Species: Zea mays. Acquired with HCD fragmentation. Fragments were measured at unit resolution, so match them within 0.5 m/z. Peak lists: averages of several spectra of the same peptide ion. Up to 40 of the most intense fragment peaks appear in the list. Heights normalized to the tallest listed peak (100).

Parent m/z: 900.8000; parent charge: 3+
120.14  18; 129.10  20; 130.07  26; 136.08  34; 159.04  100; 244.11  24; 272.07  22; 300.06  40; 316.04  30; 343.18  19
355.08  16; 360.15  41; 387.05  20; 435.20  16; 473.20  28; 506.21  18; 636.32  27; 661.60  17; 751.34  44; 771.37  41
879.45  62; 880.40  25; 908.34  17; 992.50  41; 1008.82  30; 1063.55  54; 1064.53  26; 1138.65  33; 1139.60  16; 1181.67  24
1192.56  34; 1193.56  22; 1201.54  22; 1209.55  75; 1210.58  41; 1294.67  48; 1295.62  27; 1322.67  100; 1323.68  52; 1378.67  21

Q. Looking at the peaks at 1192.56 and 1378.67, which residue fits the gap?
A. They sit 186.11 apart, and that matches tryptophan (W) (residue mass 186.08).

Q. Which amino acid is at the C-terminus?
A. Lysine [K].

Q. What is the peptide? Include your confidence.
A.
1. GTMVIRPYGYAIWEAIQDYLNVK, probability 0.99

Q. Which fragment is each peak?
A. y1-H2O 129.10; y1-NH3 130.07; imm. Y 136.08; b3-H2O 272.07; y3-NH3 343.18; y3 360.15; y4 473.20; y5 636.32; b12^2 661.60; y6 751.34; y19^3 771.37; y7 879.45; y7 iso1 880.40; y8 992.50; y9 1063.55; y9 iso1 1064.53; b10 1138.65; b10 iso1 1139.60; y10 1192.56; y10 iso1 1193.56; b11 1209.55; b11 iso1 1210.58; b12 1322.67; b12 iso1 1323.68; y11 1378.67